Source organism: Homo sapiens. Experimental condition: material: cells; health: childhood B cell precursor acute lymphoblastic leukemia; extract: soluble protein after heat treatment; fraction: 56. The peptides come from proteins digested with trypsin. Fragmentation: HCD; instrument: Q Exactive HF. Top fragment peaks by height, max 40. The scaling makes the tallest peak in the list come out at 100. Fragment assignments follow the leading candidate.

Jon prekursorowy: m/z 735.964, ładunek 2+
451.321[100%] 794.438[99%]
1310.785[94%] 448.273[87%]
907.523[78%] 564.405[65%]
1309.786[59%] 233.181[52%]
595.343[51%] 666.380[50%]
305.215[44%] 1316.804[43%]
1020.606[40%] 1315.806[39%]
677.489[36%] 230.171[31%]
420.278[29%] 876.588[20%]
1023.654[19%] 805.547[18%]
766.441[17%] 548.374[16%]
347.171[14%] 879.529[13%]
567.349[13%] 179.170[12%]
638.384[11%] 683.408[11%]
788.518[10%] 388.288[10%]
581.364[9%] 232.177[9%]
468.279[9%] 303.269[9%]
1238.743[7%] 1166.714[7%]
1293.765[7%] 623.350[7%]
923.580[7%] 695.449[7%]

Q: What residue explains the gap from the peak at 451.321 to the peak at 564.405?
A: That is a gap of 113.084, so it matches leucine or isoleucine (L/I) (residue mass 113.084).

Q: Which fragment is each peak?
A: 451.321 [y1 +K(tmtpro)], 564.405 [y2 +I], 677.489 [y3 +I], 805.547 [y4 +Q], 876.588 [y5 +A], 1023.654 [y6 +F], 448.273 [b1 +(tmtpro)-E(me)], 595.343 [b2 +F], 666.380 [b3 +A], 794.438 [b4 +Q], 907.523 [b5 +I], 1020.606 [b6 +I], 788.518 [y4-NH3], 420.278 [a1], 567.349 [a2], 638.384 [a3], 766.441 [a4], 879.529 [a5], 347.171 [int FAQ], 305.215 [whole tag]

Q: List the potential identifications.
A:
  (tmtpro)-E(me)FAQIIK(tmtpro): 90%